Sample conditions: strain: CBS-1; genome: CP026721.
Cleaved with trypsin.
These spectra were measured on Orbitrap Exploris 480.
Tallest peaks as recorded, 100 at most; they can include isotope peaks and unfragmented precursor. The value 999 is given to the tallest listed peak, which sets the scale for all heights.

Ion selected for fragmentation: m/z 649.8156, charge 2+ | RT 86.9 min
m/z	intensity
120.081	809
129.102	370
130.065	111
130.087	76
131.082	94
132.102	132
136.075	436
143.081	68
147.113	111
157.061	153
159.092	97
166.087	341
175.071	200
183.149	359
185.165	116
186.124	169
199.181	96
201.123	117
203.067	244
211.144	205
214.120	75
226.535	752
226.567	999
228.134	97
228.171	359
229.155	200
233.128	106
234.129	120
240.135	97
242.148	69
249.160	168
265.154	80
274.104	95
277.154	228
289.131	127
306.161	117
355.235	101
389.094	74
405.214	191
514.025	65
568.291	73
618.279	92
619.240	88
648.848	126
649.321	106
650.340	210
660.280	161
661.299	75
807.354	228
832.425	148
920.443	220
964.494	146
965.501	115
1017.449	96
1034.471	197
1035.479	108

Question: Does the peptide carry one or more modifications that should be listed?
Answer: None.

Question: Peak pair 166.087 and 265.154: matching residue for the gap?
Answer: The separation is 99.067, consistent with valine (V) at residue mass 99.068.

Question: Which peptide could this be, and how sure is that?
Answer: SDAEKEFLNVF
Reliability: 0.99
Competing matches: none

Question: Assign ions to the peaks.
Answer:
immonium F	120.081
y1	166.087
a2	175.071
b2	203.067
y2	265.154
b3	274.104
int KEF	405.214
b6	660.280
b7	807.354
b8	920.443
b9-NH3	1017.449
b9	1034.471
b9 M+1	1035.479

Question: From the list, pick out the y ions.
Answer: y1 and y2.

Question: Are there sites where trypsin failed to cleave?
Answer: The missed-cleavage count is 1, with no cut after K5.

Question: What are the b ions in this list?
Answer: b2, b3, b6, b7, b8 and b9.

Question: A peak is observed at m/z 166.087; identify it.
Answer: The ion observed at m/z 166.087 is y1. It represents the last residue (F), charge 1+.